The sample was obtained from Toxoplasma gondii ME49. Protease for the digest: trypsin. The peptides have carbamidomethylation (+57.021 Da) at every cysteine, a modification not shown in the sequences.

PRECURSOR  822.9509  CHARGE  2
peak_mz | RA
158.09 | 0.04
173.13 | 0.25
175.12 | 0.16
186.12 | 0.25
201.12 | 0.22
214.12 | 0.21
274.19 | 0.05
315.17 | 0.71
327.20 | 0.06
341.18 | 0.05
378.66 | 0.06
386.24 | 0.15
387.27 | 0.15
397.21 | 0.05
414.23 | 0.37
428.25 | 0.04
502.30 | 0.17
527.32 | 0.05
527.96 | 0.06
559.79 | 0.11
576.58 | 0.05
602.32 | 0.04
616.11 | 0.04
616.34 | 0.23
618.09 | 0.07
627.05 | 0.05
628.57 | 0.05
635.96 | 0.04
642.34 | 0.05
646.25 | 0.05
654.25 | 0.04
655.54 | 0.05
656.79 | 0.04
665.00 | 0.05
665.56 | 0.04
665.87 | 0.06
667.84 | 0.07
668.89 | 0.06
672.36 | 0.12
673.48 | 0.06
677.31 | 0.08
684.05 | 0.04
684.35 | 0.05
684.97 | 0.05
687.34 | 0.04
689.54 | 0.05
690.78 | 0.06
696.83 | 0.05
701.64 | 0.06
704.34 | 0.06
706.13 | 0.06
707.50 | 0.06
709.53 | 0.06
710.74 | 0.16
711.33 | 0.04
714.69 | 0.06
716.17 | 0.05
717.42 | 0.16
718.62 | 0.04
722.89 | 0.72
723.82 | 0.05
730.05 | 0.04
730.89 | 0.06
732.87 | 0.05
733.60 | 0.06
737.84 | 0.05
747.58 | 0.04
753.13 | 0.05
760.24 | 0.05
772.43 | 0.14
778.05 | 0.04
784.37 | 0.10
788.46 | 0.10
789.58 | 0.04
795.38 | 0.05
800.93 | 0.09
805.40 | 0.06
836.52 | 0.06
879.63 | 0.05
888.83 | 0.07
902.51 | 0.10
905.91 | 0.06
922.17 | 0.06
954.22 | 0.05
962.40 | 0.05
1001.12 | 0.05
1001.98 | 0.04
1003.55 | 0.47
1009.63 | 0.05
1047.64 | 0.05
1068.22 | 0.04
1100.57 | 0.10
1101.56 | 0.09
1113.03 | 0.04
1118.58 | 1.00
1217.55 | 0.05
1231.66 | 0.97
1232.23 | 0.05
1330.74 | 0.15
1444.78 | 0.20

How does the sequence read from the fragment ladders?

Precursor m/z = 822.9509, charge = 2+, neutral mass = 1643.887 Da.

y fragments, read from the C-terminus, starting with one water and one proton (19.018):
y1 175.12: +156.10 = R
y2 274.19: +99.07 = V
y3 387.27: +113.08 = L/I
y4 502.30: +115.03 = D
y6 717.42: +215.12 = a gap that may be K + S (this step gives no order)
y7 788.46: +71.04 = A
y8 902.51: +114.05 = N
y9 1003.55: +101.04 = T
y10 1118.58: +115.03 = D
y11 1231.66: +113.08 = L/I
y12 1330.74: +99.08 = V
y13 1444.78: +114.04 = N
Gap from the last y ion to MH+: 200.11 = a gap that may be L/I + S, or T + V (this step gives no order)

From the N-terminus, the b series, with one proton (1.007) as its origin:
b2 201.12: +200.11 = a gap that may be L/I + S, or T + V (this step gives no order)
b3 315.17: +114.05 = N
b4 414.23: +99.06 = V
b5 527.32: +113.09 = L/I
b6 642.34: +115.02 = D

From these steps alone: [gap 200.11]NVLDTNA[gap 215.12]DLVR. Mass does not tell L from I, so L stands for either.

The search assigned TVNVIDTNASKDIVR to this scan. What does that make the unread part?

- TV: calculated 200.116, observed 200.11
- SK: calculated 215.127, observed 215.12
Calculated mass 1643.884 Da; observed 1643.887 Da.

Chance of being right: 99%
Assigned peaks:
y1-NH3	158.09
a2	173.13
y1	175.12
internal VN-CO	186.12
b2	201.12
internal VN	214.12
y2	274.19
b3	315.17
internal NVI	327.20
a4	386.24
y3	387.27
b4-NH3	397.21
b4	414.23
y4	502.30
b5	527.32
y10 2+	559.79
y11 2+	616.34
b6	642.34
y12 2+	665.87
y6	717.42
y13 2+	722.89
y14 2+	772.43
y7	788.46
y8	902.51
y9	1003.55
y10-H2O	1100.57
y10-NH3	1101.56
y10	1118.58
y11	1231.66
y12	1330.74
y13	1444.78